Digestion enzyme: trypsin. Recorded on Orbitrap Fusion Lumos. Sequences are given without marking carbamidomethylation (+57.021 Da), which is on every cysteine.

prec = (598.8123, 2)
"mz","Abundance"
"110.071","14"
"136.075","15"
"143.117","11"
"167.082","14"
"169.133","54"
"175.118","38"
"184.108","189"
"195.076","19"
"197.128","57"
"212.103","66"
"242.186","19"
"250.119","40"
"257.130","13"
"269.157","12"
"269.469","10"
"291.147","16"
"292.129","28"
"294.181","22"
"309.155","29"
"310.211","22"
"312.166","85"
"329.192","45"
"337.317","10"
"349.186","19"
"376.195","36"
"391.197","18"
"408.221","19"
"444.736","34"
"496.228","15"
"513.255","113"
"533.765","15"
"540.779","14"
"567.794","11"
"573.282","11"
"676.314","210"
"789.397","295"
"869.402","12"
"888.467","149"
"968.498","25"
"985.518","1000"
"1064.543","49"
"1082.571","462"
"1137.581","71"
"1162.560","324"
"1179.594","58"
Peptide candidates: {"NPPVLYHNSR": 0.99}
Modifications: none; Calculated monoisotopic mass: 1195.6098 Da; Share of listed intensity explained: 78%; Bonds covered: 8 of 9; Precursor neutral mass: 1195.610 Da; Residues whose order the peaks leave open: N8-S9
Identified fragments: 110.071 is immonium H, 136.075 is immonium Y, 169.133 is internal PV-28, 175.118 is y1, 184.108 is a2, 195.076 is b2-17, 197.128 is internal PV, 212.103 is b2, 291.147 is b3-18, 292.129 is b3-17, 294.181 is internal PPV, 309.155 is b3, 310.211 is internal PVL, 376.195 is y3, 391.197 is b4-17, 408.221 is b4, 444.736 is y7(2+), 496.228 is y4-17, 513.255 is y4, 676.314 is y5, 789.397 is y6, 888.467 is y7, 968.498 is y8-17, 985.518 is y8, 1082.571 is y9